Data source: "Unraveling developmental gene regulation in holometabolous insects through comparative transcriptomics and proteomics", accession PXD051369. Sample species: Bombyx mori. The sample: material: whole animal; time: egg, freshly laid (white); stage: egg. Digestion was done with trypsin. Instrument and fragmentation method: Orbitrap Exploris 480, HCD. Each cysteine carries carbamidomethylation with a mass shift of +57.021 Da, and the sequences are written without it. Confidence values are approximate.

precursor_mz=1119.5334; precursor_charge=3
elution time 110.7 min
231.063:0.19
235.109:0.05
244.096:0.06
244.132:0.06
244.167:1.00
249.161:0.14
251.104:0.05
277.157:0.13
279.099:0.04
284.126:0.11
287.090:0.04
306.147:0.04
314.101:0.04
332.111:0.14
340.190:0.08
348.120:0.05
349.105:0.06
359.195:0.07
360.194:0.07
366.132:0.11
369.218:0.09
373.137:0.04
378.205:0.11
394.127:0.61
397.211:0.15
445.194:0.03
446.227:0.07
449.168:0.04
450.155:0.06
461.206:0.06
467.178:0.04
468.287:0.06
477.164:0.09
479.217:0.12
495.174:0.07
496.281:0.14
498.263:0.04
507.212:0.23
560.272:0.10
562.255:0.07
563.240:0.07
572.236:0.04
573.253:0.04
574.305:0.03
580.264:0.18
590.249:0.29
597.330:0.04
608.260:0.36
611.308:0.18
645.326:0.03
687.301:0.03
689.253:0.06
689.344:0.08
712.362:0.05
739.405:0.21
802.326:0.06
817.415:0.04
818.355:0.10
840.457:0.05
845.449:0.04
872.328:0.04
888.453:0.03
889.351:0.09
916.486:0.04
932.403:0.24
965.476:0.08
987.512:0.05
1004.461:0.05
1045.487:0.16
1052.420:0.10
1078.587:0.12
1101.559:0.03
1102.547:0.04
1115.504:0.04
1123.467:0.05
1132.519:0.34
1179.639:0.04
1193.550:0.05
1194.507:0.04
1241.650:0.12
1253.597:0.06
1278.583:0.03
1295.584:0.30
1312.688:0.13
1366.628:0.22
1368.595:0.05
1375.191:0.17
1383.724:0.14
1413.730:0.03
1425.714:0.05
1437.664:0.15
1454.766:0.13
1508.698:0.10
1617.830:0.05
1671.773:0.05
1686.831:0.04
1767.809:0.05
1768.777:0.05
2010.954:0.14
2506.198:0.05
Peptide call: DDYLTPEGLVDKPELYAAAYSLNEENSDPK
Certainty: firm
Lower-ranked matches: nothing close
Modifications: none; Molecular formula: C148H222N34O55; Theoretical neutral mass: 3355.5620 Da; Share of listed intensity explained: 65%; Bonds covered: 19 of 29; Precursor neutral mass: 3355.578 Da; Residues whose order the peaks leave open: P6-L9, V10-K12, P13-L15, P29-K30
Ions assigned: 231.06 -> b2; 235.11 -> internal YA; 244.10 -> internal NE; 244.13 -> internal DK; 244.17 -> y2; 249.16 -> internal YL-CO; 251.10 -> internal YS; 277.16 -> internal YL; 279.10 -> internal DY; 284.13 -> internal PEG; 306.15 -> internal YAA; 340.19 -> internal PEL; 359.20 -> y3; 360.19 -> internal YLT-H2O; 366.13 -> a3; 373.14 -> internal NEE; 378.21 -> internal YLT; 394.13 -> b3; 397.21 -> internal PEGL; 446.23 -> y4; 468.29 -> internal KPEL; 479.22 -> a4; 496.28 -> internal PEGLV; 507.21 -> b4; 560.27 -> y5; 580.26 -> a5; 590.25 -> b5-H2O; 608.26 -> b5; 611.31 -> internal PEGLVD; 645.33 -> internal PELYAA; 687.30 -> b6-H2O; 818.36 -> y7; 932.40 -> y8; 1004.46 -> b9; 1045.49 -> y9; 1132.52 -> y10; 1295.58 -> y11; 1366.63 -> y12; 1437.66 -> y13; 1508.70 -> y14; 1671.77 -> y15; 1767.81 -> y16-NH3; 2010.95 -> y18; 2506.20 -> y23-NH3